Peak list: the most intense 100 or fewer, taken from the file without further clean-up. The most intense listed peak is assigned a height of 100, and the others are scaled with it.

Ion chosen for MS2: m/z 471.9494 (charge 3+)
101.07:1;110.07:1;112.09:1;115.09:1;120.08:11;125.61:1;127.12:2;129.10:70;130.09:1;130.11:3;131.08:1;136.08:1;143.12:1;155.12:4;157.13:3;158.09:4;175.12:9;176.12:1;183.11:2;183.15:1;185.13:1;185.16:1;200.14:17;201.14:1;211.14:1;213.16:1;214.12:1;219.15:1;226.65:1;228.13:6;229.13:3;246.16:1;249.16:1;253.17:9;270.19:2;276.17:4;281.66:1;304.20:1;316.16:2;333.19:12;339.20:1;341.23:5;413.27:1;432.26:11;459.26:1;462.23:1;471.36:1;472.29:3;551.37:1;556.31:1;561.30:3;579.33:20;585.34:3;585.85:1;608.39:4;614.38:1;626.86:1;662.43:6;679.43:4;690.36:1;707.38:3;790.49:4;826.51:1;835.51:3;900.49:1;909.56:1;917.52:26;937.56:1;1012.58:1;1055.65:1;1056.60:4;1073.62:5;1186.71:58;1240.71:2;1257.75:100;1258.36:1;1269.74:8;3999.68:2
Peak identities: immonium Q (101.07), immonium R-NH3 (112.09), immonium F (120.08), a1 (129.10), a1 13C (130.11), AL-CO internal (157.13), y1-NH3 (158.09), y1 (175.12), y1 13C (176.12), PL-CO internal (183.15), AL internal (185.13), a2 (200.14), a2 13C (201.14), PL internal (211.14), b2 (228.13), y2-NH3 (229.13), y2 (246.16), b4 2+ (249.16), LR internal (270.19), y3-NH3 (316.16), y3 (333.19), PLQ internal (339.20), ALR internal (341.23), y4 (432.26), y8 2+ (459.26), y5 (579.33), y10-NH3 2+ (585.34), y6-NH3 (690.36), y6 (707.38), b7 (835.51), y8-NH3 (900.49), y8 (917.52), y9-NH3 (1056.60), y9 (1073.62), y10 (1186.71), y11-NH3 (1240.71), y11 (1257.75)
Potential peptides: {"[Carbamidomethyl]-VALRPLQFVSAR": "fairly confident"}
PTMs: carbamidomethylation on the N-terminus
Chemical formula: C64H108N20O16
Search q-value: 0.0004
Source protein: 40S ribosomal protein S7 (BJF96_g3315, A0A2J8D313)
Protein positions: 40-51

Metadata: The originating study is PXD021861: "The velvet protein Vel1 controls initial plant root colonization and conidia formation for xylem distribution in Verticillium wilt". Species sampled: Verticillium dahliae JR2. Recorded for this sample: strain: JR2; material: mycelium; medium: potato dextrose medium; time: 72 h growth; extract: GFP-Trap affinity pull-down. Protease used: trypsin. Data were collected on Q Exactive HF. Multiply charged fragments may be listed at their singly charged m/z, since the data were charge-deconvoluted.